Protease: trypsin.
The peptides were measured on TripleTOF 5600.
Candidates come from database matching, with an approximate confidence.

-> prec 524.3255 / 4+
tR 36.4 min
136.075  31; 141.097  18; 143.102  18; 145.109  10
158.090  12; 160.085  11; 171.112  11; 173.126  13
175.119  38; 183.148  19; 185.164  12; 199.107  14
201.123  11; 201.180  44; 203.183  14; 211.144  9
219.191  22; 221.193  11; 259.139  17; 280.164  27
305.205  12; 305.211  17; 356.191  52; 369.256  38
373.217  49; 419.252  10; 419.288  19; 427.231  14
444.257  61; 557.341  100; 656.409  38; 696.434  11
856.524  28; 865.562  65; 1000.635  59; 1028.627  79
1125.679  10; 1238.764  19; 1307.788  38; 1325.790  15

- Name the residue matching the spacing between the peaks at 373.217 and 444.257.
  The observed gap, 71.040, agrees with the residue mass of alanine (A), 71.037.

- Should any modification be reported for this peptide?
  Yes. Present: an iTRAQ 8-plex tag on the N-terminus and an iTRAQ 8-plex tag on K1.

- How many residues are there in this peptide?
  Its length is 13 residues.

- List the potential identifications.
  [iTRAQ8plex]-K[iTRAQ8plex]QYPISLVLAPTR
Probability correct: 99%

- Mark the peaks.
  175.119,y1+ +R
373.217,y3+ +PT
444.257,y4+ +A
557.341,y5+ +L
656.409,y6+ +V
856.524,y8+ +SL
369.256,b1++ +[iTRAQ8plex]-K[iTRAQ8plex]
865.562,b2+ +Q
1028.627,b3+ +Y
1125.679,b4+ +P
1238.764,b5+ +I
1325.790,b6+ +S
158.090,y1-NH3+
259.139,y2-NH3+
356.191,y3-NH3+
427.231,y4-NH3+
1307.788,b6-H2O+
1000.635,a3+
171.112,int. PT-CO
173.126,int. IS-CO
183.148,int. PI-CO
199.107,int. PT
201.123,int. IS
211.144,int. PI
136.075,imm(Y)
305.211,tag ion

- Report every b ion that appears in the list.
  b1, b2, b3, b4, b5 and b6.

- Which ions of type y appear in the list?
  y1, y3, y4, y5, y6 and y8.

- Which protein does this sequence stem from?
  Putative ATP-dependent RNA helicase Pl10 (D1Pas1, P16381), residues 263 to 275; the same sequence is also encoded elsewhere (other genes: 2).

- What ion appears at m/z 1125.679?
  The peak at m/z 1125.679 is the ion b4+, which here means the first 4 residues (KQYP), charge 1+.